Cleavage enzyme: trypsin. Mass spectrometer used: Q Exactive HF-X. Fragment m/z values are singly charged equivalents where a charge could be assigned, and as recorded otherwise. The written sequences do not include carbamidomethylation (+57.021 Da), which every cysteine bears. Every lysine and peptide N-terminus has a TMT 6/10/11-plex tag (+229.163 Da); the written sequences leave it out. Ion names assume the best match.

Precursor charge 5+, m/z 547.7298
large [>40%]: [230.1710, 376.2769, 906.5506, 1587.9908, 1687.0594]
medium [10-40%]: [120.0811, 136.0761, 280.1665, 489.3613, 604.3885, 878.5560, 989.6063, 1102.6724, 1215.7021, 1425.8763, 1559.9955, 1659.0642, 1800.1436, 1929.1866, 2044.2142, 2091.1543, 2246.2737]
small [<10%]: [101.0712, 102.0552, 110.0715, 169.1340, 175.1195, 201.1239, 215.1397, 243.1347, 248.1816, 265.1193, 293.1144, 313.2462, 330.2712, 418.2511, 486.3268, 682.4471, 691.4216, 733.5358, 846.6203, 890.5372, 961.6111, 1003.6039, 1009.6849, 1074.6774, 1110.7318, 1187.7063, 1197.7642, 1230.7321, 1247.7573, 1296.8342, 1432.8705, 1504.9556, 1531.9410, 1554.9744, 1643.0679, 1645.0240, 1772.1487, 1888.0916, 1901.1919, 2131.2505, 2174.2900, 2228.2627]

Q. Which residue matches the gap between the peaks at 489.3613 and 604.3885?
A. Gap of 115.0272 observed, consistent with residue mass 115.0269 for aspartate (D).

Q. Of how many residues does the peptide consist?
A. 16 residues.

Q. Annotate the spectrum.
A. 376.28 [y1]; 489.36 [y2]; 604.39 [y3]; 691.42 [y4]; 418.25 [b2]; 906.55 [b4]; 1003.60 [b5]; 1102.67 [b6]; 1230.73 [b7]; 1587.99 [b8]; 1687.06 [b9]; 1800.14 [b10]; 1929.19 [b11]; 2044.21 [b12]; 2131.25 [b13]; 2246.27 [b14]; 2228.26 [b14-H2O]; 878.56 [a4]; 1074.68 [a6]; 1560.00 [a8]; 1659.06 [a9]; 1772.15 [a10]; 1901.19 [a11]; 215.14 [internal LE-CO]; 243.13 [internal LE]; 486.33 [internal QK]; 682.45 [internal KPVQ]; 101.07 [Imm-Q]; 102.06 [Imm-E]; 230.17 [whole tag]

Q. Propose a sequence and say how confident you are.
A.
* STMKPVQKVLEDSDLK - 99%

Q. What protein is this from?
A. Endoplasmic reticulum chaperone BiP (HSPA5, P11021), residues 337 to 352.